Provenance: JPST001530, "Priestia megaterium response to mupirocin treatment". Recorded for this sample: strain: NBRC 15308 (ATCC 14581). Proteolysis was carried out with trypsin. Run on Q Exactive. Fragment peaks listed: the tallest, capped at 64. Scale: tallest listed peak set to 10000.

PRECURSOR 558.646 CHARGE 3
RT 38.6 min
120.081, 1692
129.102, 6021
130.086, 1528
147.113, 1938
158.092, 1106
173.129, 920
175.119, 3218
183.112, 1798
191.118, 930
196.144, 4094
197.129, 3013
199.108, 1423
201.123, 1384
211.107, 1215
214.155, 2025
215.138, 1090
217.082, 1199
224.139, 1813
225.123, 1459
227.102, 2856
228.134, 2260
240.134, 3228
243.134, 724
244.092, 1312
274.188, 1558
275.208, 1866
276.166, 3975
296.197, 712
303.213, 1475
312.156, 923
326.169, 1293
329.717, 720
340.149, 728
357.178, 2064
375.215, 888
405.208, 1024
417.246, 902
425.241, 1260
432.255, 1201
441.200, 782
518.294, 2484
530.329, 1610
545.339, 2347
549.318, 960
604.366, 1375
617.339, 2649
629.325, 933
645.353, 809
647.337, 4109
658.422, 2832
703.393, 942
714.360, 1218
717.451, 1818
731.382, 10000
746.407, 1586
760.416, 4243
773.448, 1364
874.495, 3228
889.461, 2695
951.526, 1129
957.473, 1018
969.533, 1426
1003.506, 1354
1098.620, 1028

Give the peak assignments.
{"y1": 147.113, "y2": 275.208, "y5": 604.366, "y6": 717.451, "b3": 375.215, "b5": 617.339, "b6": 731.382, "b8": 957.473, "y1-H2O": 129.102, "y1-NH3": 130.086, "b6-NH3": 714.360, "a2": 191.118, "imm. F": 120.081}

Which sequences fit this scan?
{"AFRLENPELTVEKK": "99%"}
Further peaks fit a co-eluting peptide: INEIELETR [z=2] - y1 175.119, b2 228.134, y2 276.166, b3 357.178, y3 405.208, y4 518.294, y5 647.337, y6 760.416, y7 889.461, y8 1003.506